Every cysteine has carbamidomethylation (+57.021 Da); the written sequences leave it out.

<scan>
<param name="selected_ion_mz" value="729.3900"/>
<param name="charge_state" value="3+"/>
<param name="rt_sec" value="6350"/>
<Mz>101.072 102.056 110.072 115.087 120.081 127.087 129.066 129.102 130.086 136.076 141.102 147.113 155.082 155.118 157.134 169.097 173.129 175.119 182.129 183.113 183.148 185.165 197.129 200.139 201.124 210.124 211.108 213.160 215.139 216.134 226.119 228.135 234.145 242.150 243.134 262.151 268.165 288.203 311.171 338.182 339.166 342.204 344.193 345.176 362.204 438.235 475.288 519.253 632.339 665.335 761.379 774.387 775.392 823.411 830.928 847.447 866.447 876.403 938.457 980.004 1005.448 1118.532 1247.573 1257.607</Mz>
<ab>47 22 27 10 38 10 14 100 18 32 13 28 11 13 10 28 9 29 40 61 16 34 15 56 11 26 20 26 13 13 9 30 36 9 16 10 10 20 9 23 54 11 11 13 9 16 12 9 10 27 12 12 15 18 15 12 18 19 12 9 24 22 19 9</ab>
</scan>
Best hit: QVQVALETAQRSAEAELQSK - 90%
PTMs: none | Elemental formula: C91H156N28O34 | Error: +6.5 ppm | Matched intensity: 41% | Backbone bonds with an ion: 8 of 19 | Protein: Plectin (PLEC, Q15149) | Protein positions: 1699-1718 | Species: Homo sapiens
Labelled peaks:
  101.07 a1
  102.06 immonium E
  129.10 y1-18
  130.09 y1-17
  147.11 y1
  200.14 a2
  210.12 b2-18
  211.11 b2-17
  216.13 y2-18
  228.14 b2
  234.15 y2
  339.17 b3-17
  344.19 y3-18
  345.18 y3-17
  362.20 y3
  475.29 y4
  774.39 y14^2
  830.93 y15^2
  866.45 y16^2
  980.00 y18^2

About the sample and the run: The sample originates from Homo sapiens. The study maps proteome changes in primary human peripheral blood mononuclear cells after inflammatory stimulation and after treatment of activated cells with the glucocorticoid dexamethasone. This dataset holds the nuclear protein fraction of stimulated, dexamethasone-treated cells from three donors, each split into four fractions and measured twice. Experimental condition: material: peripheral blood mononuclear cells; treatment: inflammatory stimulation plus dexamethasone; extract: nuclear proteins; method: Q Exactive LC-MS/MS. Enzymatic digestion was performed using trypsin. Fragmentation method: HCD.